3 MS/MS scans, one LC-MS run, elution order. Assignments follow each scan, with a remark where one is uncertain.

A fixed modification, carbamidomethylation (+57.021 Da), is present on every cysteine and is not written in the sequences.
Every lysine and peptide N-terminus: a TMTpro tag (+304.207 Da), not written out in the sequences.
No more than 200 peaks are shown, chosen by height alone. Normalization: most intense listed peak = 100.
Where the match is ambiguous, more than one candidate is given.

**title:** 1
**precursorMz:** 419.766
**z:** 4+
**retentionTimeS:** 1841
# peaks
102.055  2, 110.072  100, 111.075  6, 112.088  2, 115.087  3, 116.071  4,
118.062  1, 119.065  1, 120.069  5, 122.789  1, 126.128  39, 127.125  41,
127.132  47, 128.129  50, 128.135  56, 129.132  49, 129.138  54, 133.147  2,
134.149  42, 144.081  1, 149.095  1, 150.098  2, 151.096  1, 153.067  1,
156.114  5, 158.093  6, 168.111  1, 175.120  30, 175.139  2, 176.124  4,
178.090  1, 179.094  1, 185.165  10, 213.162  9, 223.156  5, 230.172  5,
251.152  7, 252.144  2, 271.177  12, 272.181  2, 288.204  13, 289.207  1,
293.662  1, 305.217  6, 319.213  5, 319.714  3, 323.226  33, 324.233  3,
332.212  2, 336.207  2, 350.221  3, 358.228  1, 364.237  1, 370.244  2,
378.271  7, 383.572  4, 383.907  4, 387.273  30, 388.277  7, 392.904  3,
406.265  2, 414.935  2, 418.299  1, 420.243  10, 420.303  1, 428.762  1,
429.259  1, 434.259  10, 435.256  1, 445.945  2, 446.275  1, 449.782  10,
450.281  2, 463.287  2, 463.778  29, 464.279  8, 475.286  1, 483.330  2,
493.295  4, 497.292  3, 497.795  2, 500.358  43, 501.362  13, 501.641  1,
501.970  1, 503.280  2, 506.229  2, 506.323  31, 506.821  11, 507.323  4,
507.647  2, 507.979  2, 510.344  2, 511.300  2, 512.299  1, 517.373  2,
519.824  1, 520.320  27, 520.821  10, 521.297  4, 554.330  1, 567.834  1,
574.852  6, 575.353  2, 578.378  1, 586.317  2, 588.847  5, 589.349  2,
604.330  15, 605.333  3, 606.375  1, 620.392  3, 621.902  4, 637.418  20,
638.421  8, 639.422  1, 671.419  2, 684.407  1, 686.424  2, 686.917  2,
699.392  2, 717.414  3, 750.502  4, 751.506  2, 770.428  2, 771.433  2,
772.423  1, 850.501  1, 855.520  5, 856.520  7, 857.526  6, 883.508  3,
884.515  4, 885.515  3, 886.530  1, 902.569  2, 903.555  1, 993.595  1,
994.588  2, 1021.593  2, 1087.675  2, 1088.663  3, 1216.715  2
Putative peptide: VHSQVAIVSK
How sure: unlikely
Labelled peaks:
637.418 → y3
319.213 → y3^2+
750.502 → y4
271.177 → b2^2+
855.520 → b5
463.778 → b6^2+
520.320 → b7^2+
620.392 → y3-NH3
1021.593 → b7-H2O
511.300 → b7-H2O^2+
110.072 → imm. H
305.217 → whole tag
126.128 → reporter
127.125 → reporter
127.132 → reporter
128.129 → reporter
128.135 → reporter
129.132 → reporter
129.138 → reporter
133.147 → reporter
134.149 → reporter
111.075 → imm. H isotope
319.714 → y3^2+ isotope
464.279 → b6^2+ isotope
520.821 → b7^2+ isotope
638.421 → y3 isotope
639.422 → y3 2nd isotope
751.506 → y4 isotope

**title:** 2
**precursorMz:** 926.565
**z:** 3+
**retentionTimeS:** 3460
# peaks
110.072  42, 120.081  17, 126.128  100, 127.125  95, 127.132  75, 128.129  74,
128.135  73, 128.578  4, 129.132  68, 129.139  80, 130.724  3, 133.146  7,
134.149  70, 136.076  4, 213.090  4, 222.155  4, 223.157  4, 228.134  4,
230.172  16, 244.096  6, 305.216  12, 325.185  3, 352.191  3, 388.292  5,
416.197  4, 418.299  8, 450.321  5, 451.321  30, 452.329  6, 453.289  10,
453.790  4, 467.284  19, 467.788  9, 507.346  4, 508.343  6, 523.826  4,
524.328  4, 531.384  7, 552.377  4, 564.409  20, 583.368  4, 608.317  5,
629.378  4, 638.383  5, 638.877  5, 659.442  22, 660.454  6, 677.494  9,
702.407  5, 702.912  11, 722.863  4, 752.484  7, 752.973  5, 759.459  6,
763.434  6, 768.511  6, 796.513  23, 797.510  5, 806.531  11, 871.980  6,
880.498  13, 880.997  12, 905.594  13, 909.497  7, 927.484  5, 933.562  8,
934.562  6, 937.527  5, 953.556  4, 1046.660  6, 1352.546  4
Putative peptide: LLQHHITQQLQDIVEILK
How sure: probable
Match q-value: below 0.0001
Labelled peaks:
451.321 → y1
564.409 → y2
677.494 → y3
806.531 → y4
905.594 → y5
418.299 → b1
531.384 → b2
659.442 → b3
796.513 → b4
933.562 → b5
467.284 → b5^2+
1046.660 → b6
523.826 → b6^2+
638.383 → b8^2+
702.407 → b9^2+
880.498 → b12^2+
660.454 → y3-NH3
629.378 → b8-H2O^2+
871.980 → b12-NH3^2+
768.511 → a4
244.096 → int QD
110.072 → imm. H
305.216 → whole tag
126.128 → reporter
127.125 → reporter
127.132 → reporter
128.129 → reporter
128.135 → reporter
129.132 → reporter
129.139 → reporter
133.146 → reporter
134.149 → reporter
452.329 → y1 isotope
467.788 → b5^2+ isotope
524.328 → b6^2+ isotope
797.510 → b4 isotope
880.997 → b12^2+ isotope
934.562 → b5 isotope

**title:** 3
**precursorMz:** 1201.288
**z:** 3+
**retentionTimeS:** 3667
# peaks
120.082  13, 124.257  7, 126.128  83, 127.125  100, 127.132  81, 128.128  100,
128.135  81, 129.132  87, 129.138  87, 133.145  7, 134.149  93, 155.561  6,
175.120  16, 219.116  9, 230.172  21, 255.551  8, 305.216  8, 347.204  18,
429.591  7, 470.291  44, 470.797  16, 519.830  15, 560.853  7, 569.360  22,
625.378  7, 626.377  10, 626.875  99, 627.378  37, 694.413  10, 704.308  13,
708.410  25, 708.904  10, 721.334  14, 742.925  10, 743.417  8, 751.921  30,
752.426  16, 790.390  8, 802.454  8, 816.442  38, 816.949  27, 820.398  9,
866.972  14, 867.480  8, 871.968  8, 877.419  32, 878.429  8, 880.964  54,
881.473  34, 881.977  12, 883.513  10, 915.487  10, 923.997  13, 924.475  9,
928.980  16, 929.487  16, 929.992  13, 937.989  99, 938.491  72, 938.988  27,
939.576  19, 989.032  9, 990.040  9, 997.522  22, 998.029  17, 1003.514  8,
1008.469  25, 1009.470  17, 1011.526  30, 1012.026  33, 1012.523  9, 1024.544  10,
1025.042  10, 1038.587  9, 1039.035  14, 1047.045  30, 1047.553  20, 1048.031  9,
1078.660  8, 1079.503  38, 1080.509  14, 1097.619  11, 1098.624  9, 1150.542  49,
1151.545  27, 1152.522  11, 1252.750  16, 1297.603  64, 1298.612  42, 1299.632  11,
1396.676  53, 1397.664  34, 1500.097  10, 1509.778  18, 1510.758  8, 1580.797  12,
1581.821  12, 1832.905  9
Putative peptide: SKDVVDYSEENFAIVFAAMGVNMETAR
How sure: confident
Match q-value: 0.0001
Labelled peaks:
175.120 → y1
347.204 → y3
721.334 → y6
820.398 → y7
877.419 → y8
1008.469 → y9
1079.503 → y10
1150.542 → y11
1297.603 → y12
1396.676 → y13
1509.778 → y14
1580.797 → y15
939.576 → b3
470.291 → b3^2+
519.830 → b4^2+
569.360 → b5^2+
1252.750 → b6
626.875 → b6^2+
708.410 → b7^2+
751.921 → b8^2+
816.442 → b9^2+
880.964 → b10^2+
937.989 → b11^2+
1011.526 → b12^2+
1047.045 → b13^2+
704.308 → y6-NH3
560.853 → b5-NH3^2+
742.925 → b8-H2O^2+
743.417 → b8-NH3^2+
871.968 → b10-H2O^2+
928.980 → b11-H2O^2+
120.082 → imm. F
305.216 → whole tag
126.128 → reporter
127.125 → reporter
127.132 → reporter
128.128 → reporter
128.135 → reporter
129.132 → reporter
129.138 → reporter
133.145 → reporter
134.149 → reporter
470.797 → b3^2+ isotope
627.378 → b6^2+ isotope
752.426 → b8^2+ isotope
816.949 → b9^2+ isotope
878.429 → y8 isotope
881.473 → b10^2+ isotope
881.977 → b10^2+ 2nd isotope
929.487 → b11-H2O^2+ isotope
929.992 → b11-H2O^2+ 2nd isotope
938.491 → b11^2+ isotope
938.988 → b11^2+ 2nd isotope
1009.470 → y9 isotope
1012.026 → b12^2+ isotope
1012.523 → b12^2+ 2nd isotope
1047.553 → b13^2+ isotope
1080.509 → y10 isotope
1151.545 → y11 isotope
1298.612 → y12 isotope

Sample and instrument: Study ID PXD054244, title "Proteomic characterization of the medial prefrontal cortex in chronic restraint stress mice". Sample source (organism): Mus musculus. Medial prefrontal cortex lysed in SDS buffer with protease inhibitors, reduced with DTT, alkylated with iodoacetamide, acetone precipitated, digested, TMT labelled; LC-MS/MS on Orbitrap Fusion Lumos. The sample: material: medial prefrontal cortex. The proteins underwent trypsin digestion. MS/MS acquired on Orbitrap Fusion Lumos.